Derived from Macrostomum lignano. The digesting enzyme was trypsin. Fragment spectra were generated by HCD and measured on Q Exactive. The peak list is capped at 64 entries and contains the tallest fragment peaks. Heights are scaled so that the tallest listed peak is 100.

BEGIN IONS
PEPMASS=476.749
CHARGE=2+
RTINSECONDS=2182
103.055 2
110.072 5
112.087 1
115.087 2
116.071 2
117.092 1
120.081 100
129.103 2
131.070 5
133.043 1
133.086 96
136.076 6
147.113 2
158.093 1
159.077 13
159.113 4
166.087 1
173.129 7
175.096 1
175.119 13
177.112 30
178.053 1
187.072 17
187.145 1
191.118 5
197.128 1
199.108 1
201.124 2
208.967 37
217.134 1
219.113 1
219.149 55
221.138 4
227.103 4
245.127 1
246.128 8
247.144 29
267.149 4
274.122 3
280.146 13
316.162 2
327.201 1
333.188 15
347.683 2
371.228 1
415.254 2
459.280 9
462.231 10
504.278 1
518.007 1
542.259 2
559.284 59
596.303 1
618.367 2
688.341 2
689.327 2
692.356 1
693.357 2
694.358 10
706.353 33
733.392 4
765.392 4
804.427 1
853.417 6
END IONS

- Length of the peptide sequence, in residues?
  Length: 8 residues.

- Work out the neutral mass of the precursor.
  It comes to 951.483 Da, via (m/z − 1.00728) × 2.

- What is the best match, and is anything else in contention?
  VFFPETGR (prob. 0.99)

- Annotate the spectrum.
  112.087 imm. R-NH3, 120.081 imm. F, 158.093 y1-NH3, 159.077 int TG, 175.119 y1, 199.108 int PE-CO, 217.134 int FP-CO, 219.149 a2, 227.103 int PE, 245.127 int FP, 247.144 b2, 280.146 y5^2, 316.162 y3-NH3, 333.188 y3, 462.231 y4, 542.259 y5-NH3, 559.284 y5, 688.341 y6-H2O, 689.327 y6-NH3, 706.353 y6, 853.417 y7

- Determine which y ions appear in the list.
  y1, y3, y4, y5, y6 and y7.

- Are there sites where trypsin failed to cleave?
  None were missed.

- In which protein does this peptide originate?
  Cilia- and flagella-associated protein 52 (A0A1I8GC39), residues 557 to 564 (shared; other genes: 9).